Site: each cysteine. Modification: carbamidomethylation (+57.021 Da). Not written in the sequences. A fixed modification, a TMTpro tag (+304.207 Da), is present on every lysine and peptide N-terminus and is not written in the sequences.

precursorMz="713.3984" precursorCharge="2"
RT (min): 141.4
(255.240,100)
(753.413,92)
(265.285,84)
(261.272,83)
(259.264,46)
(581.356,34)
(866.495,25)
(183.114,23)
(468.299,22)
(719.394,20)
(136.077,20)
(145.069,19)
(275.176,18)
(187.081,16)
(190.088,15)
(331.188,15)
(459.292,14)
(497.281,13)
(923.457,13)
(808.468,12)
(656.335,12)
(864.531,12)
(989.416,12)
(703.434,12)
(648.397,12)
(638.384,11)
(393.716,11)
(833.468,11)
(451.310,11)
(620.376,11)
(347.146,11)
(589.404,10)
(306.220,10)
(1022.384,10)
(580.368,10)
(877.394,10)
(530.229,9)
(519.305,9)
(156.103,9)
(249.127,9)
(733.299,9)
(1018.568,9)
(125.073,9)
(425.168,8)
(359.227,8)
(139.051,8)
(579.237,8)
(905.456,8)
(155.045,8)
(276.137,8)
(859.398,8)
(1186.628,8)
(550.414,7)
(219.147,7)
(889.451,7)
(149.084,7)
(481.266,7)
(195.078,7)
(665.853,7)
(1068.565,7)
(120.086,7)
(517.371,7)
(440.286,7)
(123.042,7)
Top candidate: YLGDLSGGQVL
ID confidence: 0.98
Alternative assignments: none
Precursor mass error: -0.9 ppm; Intensity explained: 19%
Interpreted peaks: 753.413 = b4, 581.356 = b2, 866.495 = b5, 136.077 = imm. Y, 638.384 = b3, 620.376 = b3-H2O, 359.227 = y3, 440.286 = a1

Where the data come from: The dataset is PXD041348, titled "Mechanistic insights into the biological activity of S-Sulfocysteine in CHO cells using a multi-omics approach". The sample was obtained from Cricetulus griseus. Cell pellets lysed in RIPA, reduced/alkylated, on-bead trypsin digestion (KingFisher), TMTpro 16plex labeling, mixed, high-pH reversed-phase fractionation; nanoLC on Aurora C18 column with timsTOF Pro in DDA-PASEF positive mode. Recorded for this sample: run type: fraction series; strain: CHO-K1 GS; material: cells; extract: tryptic peptides, high pH reversed-phase fraction; fraction: fraction 2. The protease used was trypsin. Acquisition was done on timsTOF Pro.